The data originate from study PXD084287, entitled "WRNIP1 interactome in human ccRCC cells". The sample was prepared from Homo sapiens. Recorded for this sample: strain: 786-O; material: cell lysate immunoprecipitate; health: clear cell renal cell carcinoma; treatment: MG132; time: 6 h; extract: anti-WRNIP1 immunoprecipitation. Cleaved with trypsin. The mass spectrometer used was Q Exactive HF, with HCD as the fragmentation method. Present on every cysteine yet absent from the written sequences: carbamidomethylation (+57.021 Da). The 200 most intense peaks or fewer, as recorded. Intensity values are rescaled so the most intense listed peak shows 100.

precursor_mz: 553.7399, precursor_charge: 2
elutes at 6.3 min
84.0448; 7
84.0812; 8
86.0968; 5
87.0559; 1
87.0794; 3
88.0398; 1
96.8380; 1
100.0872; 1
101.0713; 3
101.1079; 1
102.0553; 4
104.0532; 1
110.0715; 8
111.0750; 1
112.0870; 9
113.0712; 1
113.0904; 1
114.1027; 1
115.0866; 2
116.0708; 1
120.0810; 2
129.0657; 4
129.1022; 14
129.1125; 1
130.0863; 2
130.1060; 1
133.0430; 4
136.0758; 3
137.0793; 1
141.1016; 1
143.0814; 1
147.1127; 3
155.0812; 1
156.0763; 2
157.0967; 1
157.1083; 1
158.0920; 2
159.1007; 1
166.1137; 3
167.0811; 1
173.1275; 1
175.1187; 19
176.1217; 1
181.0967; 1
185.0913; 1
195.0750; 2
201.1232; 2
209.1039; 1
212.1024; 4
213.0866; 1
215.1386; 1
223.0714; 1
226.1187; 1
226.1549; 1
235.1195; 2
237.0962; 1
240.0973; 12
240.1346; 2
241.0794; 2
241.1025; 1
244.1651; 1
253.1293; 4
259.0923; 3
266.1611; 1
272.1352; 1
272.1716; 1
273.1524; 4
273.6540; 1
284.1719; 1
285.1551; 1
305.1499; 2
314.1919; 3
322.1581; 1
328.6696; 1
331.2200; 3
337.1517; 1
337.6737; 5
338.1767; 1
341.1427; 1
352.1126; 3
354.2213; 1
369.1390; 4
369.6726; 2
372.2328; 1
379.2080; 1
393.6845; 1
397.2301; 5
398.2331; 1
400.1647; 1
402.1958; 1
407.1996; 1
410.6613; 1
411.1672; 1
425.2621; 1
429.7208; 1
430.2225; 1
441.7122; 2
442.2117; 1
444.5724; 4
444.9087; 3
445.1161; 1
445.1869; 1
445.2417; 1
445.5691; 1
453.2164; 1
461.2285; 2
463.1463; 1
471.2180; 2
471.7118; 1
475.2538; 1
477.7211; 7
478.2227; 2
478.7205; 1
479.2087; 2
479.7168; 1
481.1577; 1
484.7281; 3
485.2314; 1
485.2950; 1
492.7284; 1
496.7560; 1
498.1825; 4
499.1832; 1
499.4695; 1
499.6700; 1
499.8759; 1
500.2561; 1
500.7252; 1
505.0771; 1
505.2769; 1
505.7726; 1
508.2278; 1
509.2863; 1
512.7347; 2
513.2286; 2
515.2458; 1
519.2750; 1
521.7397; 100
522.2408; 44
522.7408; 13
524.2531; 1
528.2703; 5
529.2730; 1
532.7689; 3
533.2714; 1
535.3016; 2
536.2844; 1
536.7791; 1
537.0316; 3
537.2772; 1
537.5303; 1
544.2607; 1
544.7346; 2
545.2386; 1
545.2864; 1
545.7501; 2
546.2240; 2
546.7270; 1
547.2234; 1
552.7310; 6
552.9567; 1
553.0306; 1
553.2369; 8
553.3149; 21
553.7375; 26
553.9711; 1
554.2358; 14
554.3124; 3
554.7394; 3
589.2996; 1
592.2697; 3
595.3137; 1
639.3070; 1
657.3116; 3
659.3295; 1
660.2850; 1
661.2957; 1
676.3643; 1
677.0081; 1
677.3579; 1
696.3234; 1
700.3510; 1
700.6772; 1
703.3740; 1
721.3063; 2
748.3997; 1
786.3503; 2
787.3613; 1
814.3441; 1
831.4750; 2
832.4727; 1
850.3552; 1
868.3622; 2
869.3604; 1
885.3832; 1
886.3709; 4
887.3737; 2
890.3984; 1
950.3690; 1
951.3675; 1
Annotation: 84.0448 a1, 101.0713 Imm-Q, 102.0553 Imm-E, 104.0532 Imm-M, 112.0870 Imm-R-NH3, 113.0904 Imm-R-NH3 isotope, 129.1125 Imm-R, 157.1083 y1-H2O, 158.0920 y1-NH3, 175.1187 y1, 176.1217 y1 isotope, 212.1024 a2, 223.0714 b2-NH3, 240.0973 b2, 241.1025 b2 isotope, 273.1524 y4-CH4SO^2, 273.6540 y4-CH4SO^2 isotope, 305.1499 y4^2, 314.1919 y2-NH3, 331.2200 y2, 337.6737 y5-CH4SO^2, 338.1767 y5-CH4SO^2 isotope, 341.1427 a3, 352.1126 b3-NH3, 369.1390 b3, 369.6726 y5^2, 461.2285 y3-NH3, 481.1577 b4-NH3, 498.1825 b4, 499.1832 b4 isotope, 521.7397 precursor-CH4SO^2, 522.2408 precursor-CH4SO^2 isotope, 522.7408 precursor-CH4SO^2 2nd isotope, 544.7346 precursor-H2O^2, 545.2386 precursor-H2O^2 isotope, 553.7375 precursor^2, 554.2358 precursor^2 isotope, 554.7394 precursor^2 2nd isotope, 592.2697 y4-NH3, 721.3063 y5-NH3, 850.3552 y6-NH3, 868.3622 b7-CH4SO, 869.3604 b7-CH4SO isotope
Candidate sequences:
1. (-17.03)-QQEEMM(+15.99)RR [70%]
2. (-17.03)-QQEEM(+15.99)MRR [25%]
Positional isomers that this scan does not fully resolve.
Measured neutral mass: 1105.465 Da